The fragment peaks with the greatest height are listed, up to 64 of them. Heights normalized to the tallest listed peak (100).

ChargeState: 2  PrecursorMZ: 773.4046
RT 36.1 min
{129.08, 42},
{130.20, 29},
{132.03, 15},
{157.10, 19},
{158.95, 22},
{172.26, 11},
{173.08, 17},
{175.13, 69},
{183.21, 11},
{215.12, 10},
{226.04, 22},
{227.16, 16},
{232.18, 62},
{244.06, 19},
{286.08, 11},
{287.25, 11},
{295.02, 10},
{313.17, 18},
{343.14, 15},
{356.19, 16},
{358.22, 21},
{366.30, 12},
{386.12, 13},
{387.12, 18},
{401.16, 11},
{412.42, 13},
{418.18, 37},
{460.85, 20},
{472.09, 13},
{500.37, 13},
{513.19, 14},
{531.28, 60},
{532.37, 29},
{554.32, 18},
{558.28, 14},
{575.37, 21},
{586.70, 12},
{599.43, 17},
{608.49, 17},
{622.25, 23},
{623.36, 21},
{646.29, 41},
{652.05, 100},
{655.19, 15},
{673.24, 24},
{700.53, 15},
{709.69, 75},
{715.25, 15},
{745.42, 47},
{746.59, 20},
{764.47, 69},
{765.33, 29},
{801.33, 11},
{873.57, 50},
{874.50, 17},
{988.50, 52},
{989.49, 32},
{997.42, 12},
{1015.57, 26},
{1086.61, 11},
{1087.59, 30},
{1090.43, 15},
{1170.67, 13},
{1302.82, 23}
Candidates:
1) KDGGTVDKVDIWGR | secure
Elemental formula: C67H108N20O22
Mass error: -0.0 ppm
Matched intensity: 63%
Backbone bonds with an ion: 12 of 13
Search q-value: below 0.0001
Species: Mycolicibacterium smegmatis
Measured neutral mass: 1544.795 Da
Stretches of unproven order: none
Fragment matches:
652.05 y12 2+
709.69 y13 2+
175.13 y1
764.47 precursor-H2O 2+
232.18 y2
531.28 y4
988.50 y8
873.57 y7
745.42 y6
646.29 y5
418.18 y3
989.49 y8 M+1
1087.59 y9
532.37 y4 M+1
1015.57 b10
673.24 b7
1302.82 y12
226.04 b2-H2O
358.22 b4
746.59 y6 M+1
244.06 b2
157.10 y1-H2O
874.50 y7 M+1
558.28 b6
1170.67 y10-H2O
997.42 b10-H2O
401.16 y3-NH3
801.33 b8
215.12 y2-NH3

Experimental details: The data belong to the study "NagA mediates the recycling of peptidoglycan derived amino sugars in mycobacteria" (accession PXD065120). The sample was taken from Mycolicibacterium smegmatis. Recorded for this sample: material: whole cells; medium: Middlebrook 7H9; time: mid-exponential phase (OD600 0.8); genotype: nagA deletion mutant. Cleavage enzyme: trypsin. What were the spectra measured on? Orbitrap Fusion. Fragments were measured at unit resolution, so match them within 0.5 m/z.